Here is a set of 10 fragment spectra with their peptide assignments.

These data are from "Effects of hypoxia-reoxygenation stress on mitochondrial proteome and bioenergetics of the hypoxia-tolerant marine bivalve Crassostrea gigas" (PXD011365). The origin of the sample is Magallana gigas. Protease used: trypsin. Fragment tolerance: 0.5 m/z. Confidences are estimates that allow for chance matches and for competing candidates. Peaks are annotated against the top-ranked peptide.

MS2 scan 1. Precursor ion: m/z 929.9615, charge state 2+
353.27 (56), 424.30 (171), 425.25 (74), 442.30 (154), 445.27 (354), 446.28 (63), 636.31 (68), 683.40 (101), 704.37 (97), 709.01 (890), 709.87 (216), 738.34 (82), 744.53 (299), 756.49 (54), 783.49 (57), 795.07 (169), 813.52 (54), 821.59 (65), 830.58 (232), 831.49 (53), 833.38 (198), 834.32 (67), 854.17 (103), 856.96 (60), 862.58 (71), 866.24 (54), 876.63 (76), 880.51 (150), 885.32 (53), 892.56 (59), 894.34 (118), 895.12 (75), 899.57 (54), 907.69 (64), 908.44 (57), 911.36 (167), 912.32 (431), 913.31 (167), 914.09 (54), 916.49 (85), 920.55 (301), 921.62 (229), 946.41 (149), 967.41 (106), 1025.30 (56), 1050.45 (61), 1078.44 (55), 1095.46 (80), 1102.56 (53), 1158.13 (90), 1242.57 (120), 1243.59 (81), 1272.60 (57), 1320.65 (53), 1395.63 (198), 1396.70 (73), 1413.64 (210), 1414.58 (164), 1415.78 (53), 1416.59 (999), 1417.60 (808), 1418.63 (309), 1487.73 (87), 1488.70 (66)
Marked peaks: 353.27 (b(4)-H2O), 424.30 (b(5)-H2O), 442.30 (b(5)), 445.27 (y(4)), 446.28 (y(4) isotope), 704.37 (y(6)), 709.01 (y(13)^2+), 738.34 (b(8)-H2O), 744.53 (y(14)^2+), 795.07 (y(15)^2+), 830.58 (y(16)^2+), 833.38 (y(7)), 834.32 (y(7) isotope), 894.34 (b(10)-H2O), 912.32 (b(10)), 913.31 (b(10) isotope), 920.55 (precursor-H2O^2+), 946.41 (y(8)), 1102.56 (y(10)), 1395.63 (b(14)-H2O), 1396.70 (b(14)-H2O isotope), 1413.64 (b(14)), 1414.58 (b(14) isotope), 1416.59 (y(13)), 1417.60 (y(13) isotope), 1487.73 (y(14)), 1488.70 (y(14) isotope)
What it could be: {"VVATAPGC(+57.02)GVIEC(+57.02)VPNSK picked at isotope +1": 0.90, "KFNNLFQSGNYQEAAK": 0.05}
Cleavages seen: 9 of 17

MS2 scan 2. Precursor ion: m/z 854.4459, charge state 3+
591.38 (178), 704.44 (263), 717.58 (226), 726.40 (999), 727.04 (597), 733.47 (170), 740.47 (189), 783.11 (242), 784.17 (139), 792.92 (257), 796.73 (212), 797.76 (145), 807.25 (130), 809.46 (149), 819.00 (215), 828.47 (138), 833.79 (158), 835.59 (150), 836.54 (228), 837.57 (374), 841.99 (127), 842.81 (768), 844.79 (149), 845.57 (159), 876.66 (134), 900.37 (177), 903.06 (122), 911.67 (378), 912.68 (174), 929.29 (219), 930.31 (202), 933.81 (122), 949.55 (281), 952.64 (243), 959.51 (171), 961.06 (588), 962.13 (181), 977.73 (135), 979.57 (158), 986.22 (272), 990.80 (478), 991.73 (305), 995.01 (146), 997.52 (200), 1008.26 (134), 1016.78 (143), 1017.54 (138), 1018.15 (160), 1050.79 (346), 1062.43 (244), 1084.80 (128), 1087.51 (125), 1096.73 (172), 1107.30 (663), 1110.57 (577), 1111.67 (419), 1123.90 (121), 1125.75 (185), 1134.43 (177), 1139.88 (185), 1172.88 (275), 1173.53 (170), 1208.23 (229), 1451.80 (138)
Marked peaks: 591.38 (y(5)), 704.44 (y(6)), 726.40 (y(12)^2+), 733.47 (b(13)^2+), 740.47 (b(7)), 783.11 (y(13)^2+), 807.25 (b(14)^2+), 835.59 (y(7) or y(21)^3+), 911.67 (y(15)^2+), 949.55 (y(8)), 961.06 (y(16)^2+), 979.57 (b(9)-H2O), 986.22 (b(17)^2+), 997.52 (b(9)), 1050.79 (b(18)^2+), 1096.73 (y(9)), 1107.30 (b(19)^2+), 1110.57 (b(10)), 1111.67 (b(10) isotope), 1139.88 (y(19)^2+), 1172.88 (b(20)^2+), 1208.23 (b(21)^2+), 1451.80 (y(12))
What it could be: {"GILDEIVEKLPEEFNMIEIMAK": 0.99}
Cleavages seen: 13 of 21

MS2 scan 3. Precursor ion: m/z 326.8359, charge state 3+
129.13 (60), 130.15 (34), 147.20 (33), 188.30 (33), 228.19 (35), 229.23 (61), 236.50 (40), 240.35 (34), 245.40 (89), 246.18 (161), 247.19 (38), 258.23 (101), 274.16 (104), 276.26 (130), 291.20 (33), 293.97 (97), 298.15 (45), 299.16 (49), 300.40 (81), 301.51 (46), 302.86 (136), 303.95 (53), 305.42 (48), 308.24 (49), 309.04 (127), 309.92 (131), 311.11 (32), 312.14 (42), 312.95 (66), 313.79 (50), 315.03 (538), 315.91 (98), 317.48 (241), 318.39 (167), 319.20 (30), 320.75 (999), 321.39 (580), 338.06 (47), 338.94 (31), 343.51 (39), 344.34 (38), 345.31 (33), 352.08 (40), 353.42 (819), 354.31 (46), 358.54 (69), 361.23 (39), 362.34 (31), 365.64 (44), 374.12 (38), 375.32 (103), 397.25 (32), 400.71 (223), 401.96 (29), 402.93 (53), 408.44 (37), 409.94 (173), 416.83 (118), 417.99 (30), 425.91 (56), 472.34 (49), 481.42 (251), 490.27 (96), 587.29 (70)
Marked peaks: 147.20 (y(1)), 245.40 (b(4)^2+), 258.23 (y(2)-H2O), 274.16 (b(2)), 276.26 (y(2)), 302.86 (b(5)^2+), 309.92 (y(5)^2+), 320.75 (precursor-H2O^3+), 353.42 (y(6)^2+), 361.23 (b(3)), 375.32 (y(3)), 409.94 (y(7)^2+), 416.83 (b(7)^2+), 490.27 (y(4))
What it could be: {"C(+57.02)LSKDVEK": 0.99}
Cleavages seen: 7 of 7

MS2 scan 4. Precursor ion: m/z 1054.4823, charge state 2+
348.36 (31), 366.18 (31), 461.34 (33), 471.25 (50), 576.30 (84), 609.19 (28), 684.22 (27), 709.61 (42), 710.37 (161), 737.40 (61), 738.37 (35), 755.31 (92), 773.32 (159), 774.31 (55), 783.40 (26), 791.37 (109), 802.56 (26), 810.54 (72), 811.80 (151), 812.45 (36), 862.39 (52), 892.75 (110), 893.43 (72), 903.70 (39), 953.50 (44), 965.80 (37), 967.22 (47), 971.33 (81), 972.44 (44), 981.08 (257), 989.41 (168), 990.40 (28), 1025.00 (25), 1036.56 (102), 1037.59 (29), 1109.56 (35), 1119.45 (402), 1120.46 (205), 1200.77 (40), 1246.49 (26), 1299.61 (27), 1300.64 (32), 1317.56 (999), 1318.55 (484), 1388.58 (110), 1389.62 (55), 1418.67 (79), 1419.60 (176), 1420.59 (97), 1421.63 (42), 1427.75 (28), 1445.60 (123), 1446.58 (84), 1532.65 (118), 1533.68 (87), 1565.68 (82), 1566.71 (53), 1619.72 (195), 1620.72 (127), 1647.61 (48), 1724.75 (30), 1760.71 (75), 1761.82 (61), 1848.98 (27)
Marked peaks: 471.25 (b(5)-H2O), 576.30 (y(6) or b(6)), 773.32 (b(9)-H2O), 791.37 (b(9)), 810.54 (y(17)^2+), 862.39 (y(9)), 971.33 (b(11)-H2O), 989.41 (b(11)), 990.40 (b(11) isotope), 1119.45 (y(11)), 1120.46 (y(11) isotope), 1246.49 (b(13)), 1299.61 (y(13)-H2O), 1300.64 (y(13)-NH3), 1317.56 (y(13)), 1318.55 (y(13) isotope), 1388.58 (y(14)), 1389.62 (y(14) isotope), 1427.75 (y(15)-H2O), 1445.60 (y(15)), 1446.58 (y(15) isotope), 1532.65 (y(16) or b(16)), 1619.72 (y(17)), 1620.72 (y(17) isotope), 1647.61 (b(17)), 1760.71 (b(18)), 1761.82 (b(18) isotope)
What it could be: {"SSQSVSSGAPTPC(+57.02)SQADISGGK": 0.99}
Cleavages seen: 8 of 21

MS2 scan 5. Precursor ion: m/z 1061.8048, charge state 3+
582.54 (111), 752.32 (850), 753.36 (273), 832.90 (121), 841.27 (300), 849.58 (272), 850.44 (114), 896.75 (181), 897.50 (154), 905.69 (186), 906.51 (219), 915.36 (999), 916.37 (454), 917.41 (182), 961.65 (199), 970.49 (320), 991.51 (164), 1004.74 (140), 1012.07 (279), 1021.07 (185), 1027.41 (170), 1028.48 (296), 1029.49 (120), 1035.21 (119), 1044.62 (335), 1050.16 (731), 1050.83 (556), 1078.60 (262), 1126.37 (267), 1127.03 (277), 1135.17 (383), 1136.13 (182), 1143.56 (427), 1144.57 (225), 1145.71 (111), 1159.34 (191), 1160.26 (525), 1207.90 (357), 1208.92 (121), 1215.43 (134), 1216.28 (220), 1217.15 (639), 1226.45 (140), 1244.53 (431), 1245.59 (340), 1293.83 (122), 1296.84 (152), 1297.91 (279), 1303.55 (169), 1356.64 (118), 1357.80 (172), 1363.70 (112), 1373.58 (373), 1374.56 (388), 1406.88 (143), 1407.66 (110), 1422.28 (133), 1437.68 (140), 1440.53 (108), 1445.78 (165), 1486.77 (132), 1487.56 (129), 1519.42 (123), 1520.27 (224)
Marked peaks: 752.32 (y(7)), 753.36 (y(7) isotope), 849.58 (b(15)^2+), 915.36 (y(8)), 916.37 (y(8) isotope), 970.49 (b(17)^2+), 1004.74 (y(17)^2+), 1012.07 (b(18)-H2O^2+), 1021.07 (b(18)^2+), 1027.41 (b(10)-H2O), 1028.48 (y(9)), 1029.49 (y(9) isotope), 1078.60 (b(19)^2+), 1135.17 (b(20)^2+), 1143.56 (y(10)), 1144.57 (y(10) isotope), 1244.53 (y(11)), 1245.59 (y(11) isotope), 1373.58 (y(12)), 1374.56 (y(12) isotope), 1440.53 (b(13)), 1445.78 (b(26)^2+), 1486.77 (y(13)), 1519.42 (b(27)^2+ or y(27)-H2O^2+)
What it could be: {"QAAAEEDDKSMTYQEIETDIYGDTNAFK": 0.90}
Cleavages seen: 10 of 27

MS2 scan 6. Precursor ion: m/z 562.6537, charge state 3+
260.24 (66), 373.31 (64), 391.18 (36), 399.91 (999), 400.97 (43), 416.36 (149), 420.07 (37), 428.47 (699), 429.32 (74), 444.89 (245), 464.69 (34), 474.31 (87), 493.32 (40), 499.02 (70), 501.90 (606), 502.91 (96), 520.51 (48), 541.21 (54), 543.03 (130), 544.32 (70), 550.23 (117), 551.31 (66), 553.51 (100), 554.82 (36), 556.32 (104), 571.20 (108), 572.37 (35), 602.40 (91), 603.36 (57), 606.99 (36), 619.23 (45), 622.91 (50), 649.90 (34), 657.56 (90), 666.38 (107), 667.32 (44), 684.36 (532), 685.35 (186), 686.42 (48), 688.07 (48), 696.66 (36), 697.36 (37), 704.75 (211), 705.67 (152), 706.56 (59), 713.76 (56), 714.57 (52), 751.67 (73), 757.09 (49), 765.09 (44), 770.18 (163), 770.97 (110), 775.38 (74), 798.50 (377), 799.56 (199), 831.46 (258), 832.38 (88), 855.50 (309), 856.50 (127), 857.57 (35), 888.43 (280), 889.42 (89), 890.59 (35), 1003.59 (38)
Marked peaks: 260.24 (y(2)), 373.31 (y(3)), 399.91 (y(7)^2+), 416.36 (b(7)^2+), 428.47 (y(8)^2+), 444.89 (b(8)^2+), 474.31 (y(4)), 501.90 (y(9)^2+), 543.03 (b(10)^2+), 571.20 (b(5)), 572.37 (b(5) isotope), 602.40 (y(5)), 606.99 (b(11)^2+), 622.91 (y(11)^2+), 657.56 (b(12)^2+), 666.38 (b(6)-H2O), 684.36 (b(6)), 685.35 (b(6) isotope), 798.50 (y(7)), 799.56 (y(7) isotope), 831.46 (b(7)), 832.38 (b(7) isotope), 855.50 (y(8)), 856.50 (y(8) isotope), 888.43 (b(8)), 889.42 (b(8) isotope)
What it could be: {"IAQEEIFGPVQTILK": 0.99}
Cleavages seen: 9 of 14

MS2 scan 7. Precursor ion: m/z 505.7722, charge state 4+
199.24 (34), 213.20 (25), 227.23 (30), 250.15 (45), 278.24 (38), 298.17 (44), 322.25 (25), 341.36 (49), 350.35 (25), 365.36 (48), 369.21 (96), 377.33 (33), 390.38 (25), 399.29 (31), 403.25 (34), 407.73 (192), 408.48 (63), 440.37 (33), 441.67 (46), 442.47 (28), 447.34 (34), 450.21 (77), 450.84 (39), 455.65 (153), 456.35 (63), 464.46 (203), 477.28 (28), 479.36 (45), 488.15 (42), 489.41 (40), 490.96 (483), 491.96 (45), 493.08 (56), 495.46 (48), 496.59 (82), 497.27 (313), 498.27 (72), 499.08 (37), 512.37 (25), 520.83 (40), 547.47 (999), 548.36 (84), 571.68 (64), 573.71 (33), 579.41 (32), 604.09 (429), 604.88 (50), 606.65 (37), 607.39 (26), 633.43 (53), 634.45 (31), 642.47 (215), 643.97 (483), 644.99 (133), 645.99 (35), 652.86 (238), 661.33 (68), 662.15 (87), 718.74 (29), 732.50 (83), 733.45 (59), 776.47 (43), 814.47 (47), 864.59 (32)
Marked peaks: 407.73 (b(8)^2+), 455.65 (b(9)-H2O^2+ or b(9)-NH3^2+), 464.46 (b(9)^2+), 490.96 (y(8)^2+), 547.47 (y(9)^2+), 604.09 (y(10)^2+), 652.86 (y(11)-NH3^2+ or y(11)-H2O^2+), 732.50 (y(6)), 814.47 (b(8))
What it could be: {"GKLDGNNDLITFSQKLEK": 0.90}
Cleavages seen: 4 of 17 | Protein: Isocitrate dehydrogenase [NADP] (Q5QGY7)

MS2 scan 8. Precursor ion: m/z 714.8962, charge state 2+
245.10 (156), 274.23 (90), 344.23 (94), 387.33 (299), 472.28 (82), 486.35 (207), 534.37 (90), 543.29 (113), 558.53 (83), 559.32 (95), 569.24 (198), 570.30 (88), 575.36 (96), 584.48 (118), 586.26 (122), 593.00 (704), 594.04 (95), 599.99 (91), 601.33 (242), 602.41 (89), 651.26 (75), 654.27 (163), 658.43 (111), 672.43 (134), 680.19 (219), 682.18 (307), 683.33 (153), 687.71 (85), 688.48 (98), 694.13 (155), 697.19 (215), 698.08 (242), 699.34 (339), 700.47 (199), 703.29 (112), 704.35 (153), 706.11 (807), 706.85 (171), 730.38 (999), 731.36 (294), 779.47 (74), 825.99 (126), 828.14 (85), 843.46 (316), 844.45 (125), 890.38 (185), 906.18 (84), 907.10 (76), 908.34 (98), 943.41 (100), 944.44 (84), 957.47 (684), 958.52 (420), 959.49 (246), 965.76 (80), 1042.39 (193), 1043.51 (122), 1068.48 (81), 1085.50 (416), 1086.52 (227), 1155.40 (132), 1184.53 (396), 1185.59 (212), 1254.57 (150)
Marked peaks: 245.10 (b(2)), 274.23 (y(2)), 344.23 (b(3)), 387.33 (y(3)), 472.28 (b(4)), 486.35 (y(4)), 543.29 (y(9)^2+), 569.24 (b(5)-NH3), 570.30 (b(5)-NH3 isotope), 586.26 (b(5)), 593.00 (y(10)^2+), 601.33 (y(5)), 602.41 (y(5) isotope), 658.43 (y(11)^2+), 699.34 (b(6)), 700.47 (b(6) isotope), 706.11 (precursor-H2O^2+), 730.38 (y(6)), 731.36 (y(6) isotope), 843.46 (y(7)), 844.45 (y(7) isotope), 943.41 (b(8)), 957.47 (y(8)), 958.52 (y(8) isotope), 1042.39 (b(9)), 1043.51 (b(9) isotope), 1085.50 (y(9)), 1086.52 (y(9) isotope), 1184.53 (y(10)), 1185.59 (y(10) isotope), 1254.57 (b(11))
What it could be: {"IMVQNIEDVLVR": 0.99}
Cleavages seen: 11 of 11

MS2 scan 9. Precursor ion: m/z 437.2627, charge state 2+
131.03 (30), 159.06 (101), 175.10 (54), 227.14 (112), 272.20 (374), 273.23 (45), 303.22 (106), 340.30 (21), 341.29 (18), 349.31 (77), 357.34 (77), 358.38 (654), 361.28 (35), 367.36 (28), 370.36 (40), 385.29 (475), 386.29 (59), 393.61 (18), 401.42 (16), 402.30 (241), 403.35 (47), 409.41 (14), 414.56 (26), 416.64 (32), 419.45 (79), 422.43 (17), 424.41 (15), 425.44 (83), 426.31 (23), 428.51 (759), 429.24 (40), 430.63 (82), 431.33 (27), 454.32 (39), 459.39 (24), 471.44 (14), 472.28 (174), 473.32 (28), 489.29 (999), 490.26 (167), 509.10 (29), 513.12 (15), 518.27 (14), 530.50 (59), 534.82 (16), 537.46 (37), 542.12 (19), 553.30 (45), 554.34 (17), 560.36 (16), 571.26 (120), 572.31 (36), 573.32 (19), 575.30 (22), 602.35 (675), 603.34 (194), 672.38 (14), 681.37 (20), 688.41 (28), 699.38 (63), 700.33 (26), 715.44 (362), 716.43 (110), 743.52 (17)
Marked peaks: 131.03 (a(2)), 159.06 (b(2)), 175.10 (y(1)), 272.20 (b(3)), 303.22 (y(2)), 358.38 (y(6)^2+), 385.29 (b(4)), 386.29 (b(4) isotope), 402.30 (y(3)), 403.35 (y(3) isotope), 428.51 (precursor-H2O^2+), 454.32 (b(5)-H2O), 472.28 (b(5)), 473.32 (b(5) isotope), 489.29 (y(4)), 490.26 (y(4) isotope), 553.30 (b(6)-H2O), 554.34 (b(6)-H2O isotope), 571.26 (b(6)), 572.31 (b(6) isotope), 602.35 (y(5)), 603.34 (y(5) isotope), 699.38 (b(7)), 700.33 (b(7) isotope), 715.44 (y(6)), 716.43 (y(6) isotope)
What it could be: {"SALLSVQR": 0.99}
Cleavages seen: 6 of 7

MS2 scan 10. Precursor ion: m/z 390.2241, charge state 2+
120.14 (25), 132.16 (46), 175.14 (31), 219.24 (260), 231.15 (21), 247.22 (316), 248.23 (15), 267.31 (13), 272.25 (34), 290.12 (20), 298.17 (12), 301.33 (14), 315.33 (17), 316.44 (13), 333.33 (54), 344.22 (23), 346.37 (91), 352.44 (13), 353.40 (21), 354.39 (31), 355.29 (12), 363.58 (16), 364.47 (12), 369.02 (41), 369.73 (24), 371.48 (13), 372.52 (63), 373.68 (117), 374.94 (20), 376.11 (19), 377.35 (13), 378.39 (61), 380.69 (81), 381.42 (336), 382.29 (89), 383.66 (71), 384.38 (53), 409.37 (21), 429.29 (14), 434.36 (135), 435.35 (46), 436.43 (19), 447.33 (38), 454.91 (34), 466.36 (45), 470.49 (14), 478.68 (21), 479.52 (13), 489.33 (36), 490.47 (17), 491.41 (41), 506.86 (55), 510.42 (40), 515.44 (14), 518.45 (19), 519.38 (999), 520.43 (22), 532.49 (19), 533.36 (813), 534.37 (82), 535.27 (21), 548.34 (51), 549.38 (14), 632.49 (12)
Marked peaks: 175.14 (y(1)), 219.24 (a(2)), 247.22 (b(2)), 333.33 (y(3)), 346.37 (b(3)), 381.42 (precursor-H2O^2+), 434.36 (y(4)), 435.35 (y(4) isotope), 447.33 (b(4)), 533.36 (y(5)), 534.37 (y(5) isotope)
What it could be: {"FVVTGTR": 0.98}
Cleavages seen: 4 of 6